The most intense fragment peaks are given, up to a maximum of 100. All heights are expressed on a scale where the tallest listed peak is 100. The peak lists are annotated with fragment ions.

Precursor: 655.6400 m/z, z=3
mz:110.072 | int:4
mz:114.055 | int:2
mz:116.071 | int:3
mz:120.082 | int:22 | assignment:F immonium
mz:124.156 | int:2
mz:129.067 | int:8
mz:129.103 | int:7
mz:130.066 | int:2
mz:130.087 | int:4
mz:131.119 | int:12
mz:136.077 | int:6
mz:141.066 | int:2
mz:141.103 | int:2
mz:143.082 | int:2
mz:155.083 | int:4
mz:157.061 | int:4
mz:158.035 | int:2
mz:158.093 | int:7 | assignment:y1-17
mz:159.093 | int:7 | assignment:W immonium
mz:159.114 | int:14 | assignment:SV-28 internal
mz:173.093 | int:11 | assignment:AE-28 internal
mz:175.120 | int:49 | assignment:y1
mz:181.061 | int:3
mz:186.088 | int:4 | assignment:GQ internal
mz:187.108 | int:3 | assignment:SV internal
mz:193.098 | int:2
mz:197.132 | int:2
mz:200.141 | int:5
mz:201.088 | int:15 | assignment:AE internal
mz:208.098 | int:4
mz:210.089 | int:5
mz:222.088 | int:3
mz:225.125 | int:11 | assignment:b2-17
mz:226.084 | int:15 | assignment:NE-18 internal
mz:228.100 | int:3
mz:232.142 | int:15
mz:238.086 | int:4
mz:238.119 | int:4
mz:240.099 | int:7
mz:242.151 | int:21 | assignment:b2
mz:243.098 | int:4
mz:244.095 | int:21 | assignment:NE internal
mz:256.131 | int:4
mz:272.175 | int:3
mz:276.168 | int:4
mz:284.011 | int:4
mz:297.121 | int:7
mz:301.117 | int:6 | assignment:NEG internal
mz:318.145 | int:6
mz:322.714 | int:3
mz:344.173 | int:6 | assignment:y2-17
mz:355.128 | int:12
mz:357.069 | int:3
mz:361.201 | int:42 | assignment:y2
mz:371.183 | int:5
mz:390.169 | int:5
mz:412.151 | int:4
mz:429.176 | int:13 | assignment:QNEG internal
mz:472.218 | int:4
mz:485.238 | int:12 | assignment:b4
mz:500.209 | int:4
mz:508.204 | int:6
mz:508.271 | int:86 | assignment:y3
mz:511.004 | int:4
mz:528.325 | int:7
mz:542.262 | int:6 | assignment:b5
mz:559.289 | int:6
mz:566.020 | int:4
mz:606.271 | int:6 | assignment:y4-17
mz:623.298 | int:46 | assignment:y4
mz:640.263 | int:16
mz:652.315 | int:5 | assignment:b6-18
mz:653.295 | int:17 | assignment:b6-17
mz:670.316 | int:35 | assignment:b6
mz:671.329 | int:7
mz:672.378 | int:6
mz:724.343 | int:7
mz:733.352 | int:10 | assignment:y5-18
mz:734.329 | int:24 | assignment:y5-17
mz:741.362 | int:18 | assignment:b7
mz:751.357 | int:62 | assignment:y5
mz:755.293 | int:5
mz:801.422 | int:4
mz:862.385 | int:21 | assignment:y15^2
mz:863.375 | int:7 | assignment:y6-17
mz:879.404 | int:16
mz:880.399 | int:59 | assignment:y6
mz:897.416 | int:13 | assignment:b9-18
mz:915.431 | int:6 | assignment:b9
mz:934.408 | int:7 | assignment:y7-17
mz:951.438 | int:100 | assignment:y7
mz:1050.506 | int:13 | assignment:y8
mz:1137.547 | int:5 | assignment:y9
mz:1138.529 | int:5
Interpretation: LQNEGQASSVAEQDFWR
Estimated confidence: highly likely
Mods: none
Monoisotopic mass: 1963.9024 Da
Error: -2.2 ppm
Explained intensity: 74%
Backbone bonds with an ion: 14 of 16
From protein: TRAF-type zinc finger domain-containing protein 1 (TRAFD1, O14545)
Species: Homo sapiens
Measured neutral mass: 1963.898 Da

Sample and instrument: Taxon: Homo sapiens. MS/MS fragmentation: HCD.